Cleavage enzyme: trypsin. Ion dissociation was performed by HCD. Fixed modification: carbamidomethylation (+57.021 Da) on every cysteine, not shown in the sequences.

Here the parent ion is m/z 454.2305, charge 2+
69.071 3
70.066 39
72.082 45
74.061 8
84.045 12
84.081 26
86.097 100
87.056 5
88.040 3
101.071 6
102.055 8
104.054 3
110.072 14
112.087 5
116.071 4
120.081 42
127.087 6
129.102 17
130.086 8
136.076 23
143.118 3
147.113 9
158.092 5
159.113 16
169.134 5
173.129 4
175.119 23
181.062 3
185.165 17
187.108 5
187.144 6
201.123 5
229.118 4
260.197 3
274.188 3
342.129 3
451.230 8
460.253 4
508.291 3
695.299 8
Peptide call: LVEDFER
Conf.: 75%
Other contenders: IDDIFER (5%)
Ion assignments (best match):
ion	m/z
immonium V	72.08
immonium E-H2O	84.05
immonium L/I	86.10
immonium D	88.04
immonium E	102.06
immonium R-NH3	112.09
immonium F	120.08
y1-NH3	158.09
y1	175.12
a2	185.17
internal-VE-CO	201.12
internal-VE	229.12
y3	451.23
y5	695.30